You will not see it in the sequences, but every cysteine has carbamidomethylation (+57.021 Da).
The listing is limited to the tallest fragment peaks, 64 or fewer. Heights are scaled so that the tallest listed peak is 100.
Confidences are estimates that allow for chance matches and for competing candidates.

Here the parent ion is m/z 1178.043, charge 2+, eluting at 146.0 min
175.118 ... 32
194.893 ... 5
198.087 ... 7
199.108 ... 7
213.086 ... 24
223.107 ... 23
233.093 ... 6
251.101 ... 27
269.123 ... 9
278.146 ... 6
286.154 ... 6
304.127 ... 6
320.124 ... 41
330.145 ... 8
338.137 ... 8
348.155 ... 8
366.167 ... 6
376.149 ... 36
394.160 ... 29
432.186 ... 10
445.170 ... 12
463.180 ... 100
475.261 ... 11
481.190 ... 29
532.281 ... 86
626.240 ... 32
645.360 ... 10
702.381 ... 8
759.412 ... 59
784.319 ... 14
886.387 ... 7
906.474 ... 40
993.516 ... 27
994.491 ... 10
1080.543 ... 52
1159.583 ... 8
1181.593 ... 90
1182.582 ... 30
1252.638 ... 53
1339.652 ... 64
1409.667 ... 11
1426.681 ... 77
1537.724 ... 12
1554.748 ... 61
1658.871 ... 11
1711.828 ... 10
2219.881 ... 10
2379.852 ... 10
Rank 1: [Carbamyl]-TSYSYRQSSATSSFGGLGGGSVR
Posterior probability: 99%
Alternative assignments: -
Elemental formula: C98H151N31O37
Theoretical neutral mass: 2354.0887 Da
Explained intensity: 61%
Cleavages seen: 14 of 22
From protein: Keratin, type I cytoskeletal 19 (KRT19, P08727)
Species: Homo sapiens
Fragment matches:
| m/z | ion |
|---|---|
| 175.118 | y1 |
| 223.107 | int. SY-CO |
| 233.093 | int. SY-H2O |
| 251.101 | int. SY |
| 475.261 | y5 |
| 532.281 | y6 |
| 645.360 | y7 |
| 702.381 | y8 |
| 759.412 | y9 |
| 784.319 | b6-NH3 |
| 906.474 | y10 |
| 993.516 | y11 |
| 1080.543 | y12 |
| 1181.593 | y13 |
| 1252.638 | y14 |
| 1339.652 | y15 |
| 1409.667 | y16-NH3 |
| 1426.681 | y16 |
| 1537.724 | y17-NH3 |
| 1554.748 | y17 |

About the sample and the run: The sample derives from Homo sapiens. Experimental condition: material: colon mucosa biopsy; clinical group: rheumatoid arthritis, gastrointestinal healthy; method: label-free LC-MS/MS, Q Exactive Plus, positive DDA. Cleaved with trypsin. Ion dissociation was performed by HCD.